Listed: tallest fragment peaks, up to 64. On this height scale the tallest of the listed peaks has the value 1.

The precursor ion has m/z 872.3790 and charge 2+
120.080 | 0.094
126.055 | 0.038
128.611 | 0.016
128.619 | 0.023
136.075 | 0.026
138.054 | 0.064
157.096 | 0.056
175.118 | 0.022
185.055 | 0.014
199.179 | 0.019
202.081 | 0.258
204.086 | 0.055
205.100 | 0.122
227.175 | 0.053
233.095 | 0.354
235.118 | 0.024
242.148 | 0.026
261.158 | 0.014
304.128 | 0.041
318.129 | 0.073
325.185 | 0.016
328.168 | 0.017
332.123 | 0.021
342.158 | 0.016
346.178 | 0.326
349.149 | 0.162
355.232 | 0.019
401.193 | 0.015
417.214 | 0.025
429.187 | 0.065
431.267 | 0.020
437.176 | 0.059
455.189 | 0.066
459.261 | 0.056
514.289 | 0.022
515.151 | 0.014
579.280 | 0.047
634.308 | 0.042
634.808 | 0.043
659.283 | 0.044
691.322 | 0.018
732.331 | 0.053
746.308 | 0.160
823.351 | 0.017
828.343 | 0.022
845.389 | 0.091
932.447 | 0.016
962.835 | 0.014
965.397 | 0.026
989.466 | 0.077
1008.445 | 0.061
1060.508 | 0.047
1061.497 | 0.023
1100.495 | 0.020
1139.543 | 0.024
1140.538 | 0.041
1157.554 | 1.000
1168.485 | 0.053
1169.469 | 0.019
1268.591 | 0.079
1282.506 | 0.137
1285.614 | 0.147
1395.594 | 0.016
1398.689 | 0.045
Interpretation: SNFLNC(cam)YVSGFHPSD (prob. 99%)
Modifications: carbamidomethylation on C6
Molecular formula: C77H106N20O25S
Bond coverage: 10 of 14
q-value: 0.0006
Protein's organism: Homo sapiens
Cleavage: one end was not made by the enzyme
Residues whose order the peaks leave open: S1-N2, G10-F11, P13-D15
Peak annotations: 318.129 (y(3)), 455.189 (y(4)), 659.283 (y(6)), 746.308 (y(7)), 845.389 (y(8)), 1008.445 (y(9)), 1168.485 (y(10)), 1282.506 (y(11)), 1395.594 (y(12)), 202.081 (b(2)), 349.149 (b(3)), 437.176 (y(4)-18), 185.055 (b(2)-17), 332.123 (b(3)-17), 342.158 (internal GFH), 429.187 (internal SGFH), 120.080 (imm F), 136.075 (imm Y)

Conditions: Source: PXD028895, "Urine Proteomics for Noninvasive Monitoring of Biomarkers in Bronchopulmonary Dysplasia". The sample was prepared from Homo sapiens. Experimental condition: material: urine; time: within 72 hours of birth; extract: MStern Blotting tryptic digest. The digestion used trypsin. Note that the data were acquired on Q Exactive with HCD fragmentation.